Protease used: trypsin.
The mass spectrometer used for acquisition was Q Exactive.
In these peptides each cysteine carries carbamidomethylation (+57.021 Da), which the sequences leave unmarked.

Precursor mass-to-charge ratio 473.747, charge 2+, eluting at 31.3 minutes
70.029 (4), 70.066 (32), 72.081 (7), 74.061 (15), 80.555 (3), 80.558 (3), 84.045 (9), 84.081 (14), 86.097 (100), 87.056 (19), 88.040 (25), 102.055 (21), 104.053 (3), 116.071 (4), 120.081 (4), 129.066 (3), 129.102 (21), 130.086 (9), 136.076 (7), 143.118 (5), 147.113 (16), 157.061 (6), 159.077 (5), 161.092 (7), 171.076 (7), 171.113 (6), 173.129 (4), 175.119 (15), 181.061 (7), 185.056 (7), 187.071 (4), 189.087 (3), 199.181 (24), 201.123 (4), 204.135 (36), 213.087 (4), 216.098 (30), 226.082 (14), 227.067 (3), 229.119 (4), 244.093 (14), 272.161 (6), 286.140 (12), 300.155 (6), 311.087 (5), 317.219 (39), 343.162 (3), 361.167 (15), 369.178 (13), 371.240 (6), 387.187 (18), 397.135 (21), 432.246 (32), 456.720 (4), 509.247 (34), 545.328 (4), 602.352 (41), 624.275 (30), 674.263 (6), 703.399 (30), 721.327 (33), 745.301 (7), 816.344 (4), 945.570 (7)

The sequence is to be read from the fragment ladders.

At charge 2+, a precursor m/z of 473.747 gives a neutral mass of 945.479 Da.

Here is the y series, read from the C-terminus and starting from water plus a proton (19.018):
y1 147.113: +128.095 = K
y2 204.135: +57.022 = G
y3 317.219: +113.084 = L/I
y4 432.246: +115.027 = D
y5 545.328: +113.082 = L/I
y6 602.352: +57.024 = G
y7 703.399: +101.047 = T
Step from the last y ion to MH+: 243.09 = a gap that could be D + Q, or E + N, or G + W

Sequence with mass gaps: (243.09 Da)TGLDLGK. Mass does not tell L from I, so L stands for either.

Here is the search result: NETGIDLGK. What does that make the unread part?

243.09 Da is NE, whose residues add up to 243.086.
Calculated mass 945.477 Da; observed 945.479 Da.

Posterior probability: 99%
Fragment assignments: immonium L/I 86.097, y6+ 602.352, y3+ 317.219, y2+ 204.135, y4+ 432.246, a2+ 216.098, y7+ 703.399, immonium D 88.040, immonium E 102.055, y1-H2O+ 129.102, a1+ 87.056, int TGID 387.187, y1+ 147.113, immonium T 74.061, b2+ 244.093, b2-H2O+ 226.082, immonium K-NH3 84.081, int GID 286.140, immonium E-H2O 84.045, y1-NH3+ 130.086, int GI 171.113, int TGI 272.161, int GI-CO 143.118, int TG 159.077, y5+ 545.328, int ID 229.119, int ID-CO 201.123, b2-NH3+ 227.067